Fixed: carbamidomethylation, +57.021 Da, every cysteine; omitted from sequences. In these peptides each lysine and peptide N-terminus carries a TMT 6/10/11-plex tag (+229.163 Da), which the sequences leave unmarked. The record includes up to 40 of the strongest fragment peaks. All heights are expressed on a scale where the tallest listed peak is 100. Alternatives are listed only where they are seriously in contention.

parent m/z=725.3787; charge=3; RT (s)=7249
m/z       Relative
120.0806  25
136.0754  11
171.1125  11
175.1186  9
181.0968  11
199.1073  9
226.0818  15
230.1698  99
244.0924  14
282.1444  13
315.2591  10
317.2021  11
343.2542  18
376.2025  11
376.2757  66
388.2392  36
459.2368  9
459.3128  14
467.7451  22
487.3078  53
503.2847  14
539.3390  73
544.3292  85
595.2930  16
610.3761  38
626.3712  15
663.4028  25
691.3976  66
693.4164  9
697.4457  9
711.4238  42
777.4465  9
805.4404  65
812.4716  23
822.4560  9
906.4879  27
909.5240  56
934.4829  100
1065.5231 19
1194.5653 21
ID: SAVGFNEMEAPTTAYK (confident)
Molecular formula: C91[13C]8H154N20[15N]2O30S
Calculated monoisotopic mass: 2173.1131 Da
Neutral mass: 2173.114 Da
Fragment matches: 120.0806 immonium F, 136.0754 immonium Y, 171.1125 internal-AV, 181.0968 internal-PT-H2O, 199.1073 internal-PT, 226.0818 internal-NE-H2O, 230.1698 cleaved tag, 244.0924 internal-NE, 317.2021 b1, 376.2757 y1, 388.2392 b2, 459.3128 a3, 487.3078 b3, 539.3390 y2, 544.3292 b4, 610.3761 y3, 663.4028 a5, 691.3976 b5, 693.4164 y4-H2O, 711.4238 y4, 777.4465 a6, 805.4404 b6, 812.4716 y5, 906.4879 a7, 909.5240 y6, 934.4829 b7, 1065.5231 b8, 1194.5653 b9

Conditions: The sample under study is from Sus scrofa domesticus. Recorded for this sample: material: lung tissue; tmt mix: control and hydrogen sulfide inhalation lung samples; fraction: fraction 4. Protease: trypsin. Measured on Orbitrap Fusion Lumos (HCD).